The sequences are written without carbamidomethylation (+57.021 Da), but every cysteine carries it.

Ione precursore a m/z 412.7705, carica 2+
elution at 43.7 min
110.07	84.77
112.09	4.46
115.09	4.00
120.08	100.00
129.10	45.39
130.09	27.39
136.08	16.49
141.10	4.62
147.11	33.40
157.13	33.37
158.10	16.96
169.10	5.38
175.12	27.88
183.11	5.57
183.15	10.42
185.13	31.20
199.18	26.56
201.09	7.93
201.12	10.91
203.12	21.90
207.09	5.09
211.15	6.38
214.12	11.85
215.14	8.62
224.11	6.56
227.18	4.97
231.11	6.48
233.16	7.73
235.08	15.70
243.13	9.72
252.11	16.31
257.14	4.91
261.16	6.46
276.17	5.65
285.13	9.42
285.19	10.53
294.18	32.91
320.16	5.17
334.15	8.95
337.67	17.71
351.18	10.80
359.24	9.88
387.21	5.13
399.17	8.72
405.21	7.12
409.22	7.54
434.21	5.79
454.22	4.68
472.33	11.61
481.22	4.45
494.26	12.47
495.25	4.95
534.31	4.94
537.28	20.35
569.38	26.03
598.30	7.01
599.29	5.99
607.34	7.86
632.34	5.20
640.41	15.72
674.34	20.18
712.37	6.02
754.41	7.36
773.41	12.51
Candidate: ALAPLLAR, probability 99%
Formula: C38H69N11O9
Share of listed intensity explained: 18%
Bond coverage: 5 of 7
Residues whose order the peaks leave open: A1-L2, L6-A7
Peak labels:
110.07	84.77 = ?
112.09	4.46 = immonium R-NH3
115.09	4.00 = ?
120.08	100.00 = ?
129.10	45.39 = ?
130.09	27.39 = ?
136.08	16.49 = ?
141.10	4.62 = ?
147.11	33.40 = ?
157.13	33.37 = a2
158.10	16.96 = ?
169.10	5.38 = ?
175.12	27.88 = y1
183.11	5.57 = ?
183.15	10.42 = ?
185.13	31.20 = b2
199.18	26.56 = ?
201.09	7.93 = ?
201.12	10.91 = ?
203.12	21.90 = ?
207.09	5.09 = ?
211.15	6.38 = ?
214.12	11.85 = ?
215.14	8.62 = ?
224.11	6.56 = ?
227.18	4.97 = ?
231.11	6.48 = ?
233.16	7.73 = ?
235.08	15.70 = ?
243.13	9.72 = ?
252.11	16.31 = ?
257.14	4.91 = ?
261.16	6.46 = ?
276.17	5.65 = ?
285.13	9.42 = ?
285.19	10.53 = y5++
294.18	32.91 = ?
320.16	5.17 = ?
334.15	8.95 = ?
337.67	17.71 = ?
351.18	10.80 = ?
359.24	9.88 = y3
387.21	5.13 = ?
399.17	8.72 = ?
405.21	7.12 = ?
409.22	7.54 = ?
434.21	5.79 = ?
454.22	4.68 = ?
472.33	11.61 = y4
481.22	4.45 = ?
494.26	12.47 = ?
495.25	4.95 = ?
534.31	4.94 = ?
537.28	20.35 = ?
569.38	26.03 = y5
598.30	7.01 = ?
599.29	5.99 = ?
607.34	7.86 = ?
632.34	5.20 = ?
640.41	15.72 = y6
674.34	20.18 = ?
712.37	6.02 = ?
754.41	7.36 = ?
773.41	12.51 = ?

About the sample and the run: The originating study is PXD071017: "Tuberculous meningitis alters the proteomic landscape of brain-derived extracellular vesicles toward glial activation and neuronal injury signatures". The sample derives from Oryctolagus cuniculus. For digestion, trypsin was used. Analysis was carried out on Orbitrap Exploris 240.